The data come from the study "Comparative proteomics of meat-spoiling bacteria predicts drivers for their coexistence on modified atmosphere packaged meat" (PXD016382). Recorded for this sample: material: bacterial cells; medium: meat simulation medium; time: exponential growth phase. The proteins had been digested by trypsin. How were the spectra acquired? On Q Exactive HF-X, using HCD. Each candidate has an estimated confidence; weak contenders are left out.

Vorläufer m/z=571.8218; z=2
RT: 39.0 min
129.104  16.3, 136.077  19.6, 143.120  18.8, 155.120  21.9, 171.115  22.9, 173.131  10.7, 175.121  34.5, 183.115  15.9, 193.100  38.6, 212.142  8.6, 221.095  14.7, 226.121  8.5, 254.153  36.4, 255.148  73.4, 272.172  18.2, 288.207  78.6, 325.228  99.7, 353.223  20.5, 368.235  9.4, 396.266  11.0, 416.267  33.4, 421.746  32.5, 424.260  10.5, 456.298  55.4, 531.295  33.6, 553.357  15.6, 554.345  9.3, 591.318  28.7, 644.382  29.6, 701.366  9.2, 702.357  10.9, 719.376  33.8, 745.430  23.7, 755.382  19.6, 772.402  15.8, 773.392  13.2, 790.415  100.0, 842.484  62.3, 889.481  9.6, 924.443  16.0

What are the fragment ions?
143.120 = a2, 171.115 = b2, 175.121 = y1, 254.153 = b3, 288.207 = y2, 325.228 = a4, 353.223 = b4, 396.266 = a5, 424.260 = b5, 591.318 = y5, 701.366 = y6-H2O, 702.357 = y6-NH3, 719.376 = y6, 772.402 = y7-H2O, 773.392 = y7-NH3, 790.415 = y7, 889.481 = y8

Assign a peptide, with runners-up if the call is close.
GLT[Dehydrated]VAQSTDLR
Estimated confidence: 90%

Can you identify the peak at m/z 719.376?
The identity of the m/z 719.376 peak is y6: the last 6 residues (QSTDLR), charge 1+.

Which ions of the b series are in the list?
b2, b3, b4 and b5.

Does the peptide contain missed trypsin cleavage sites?
No, none.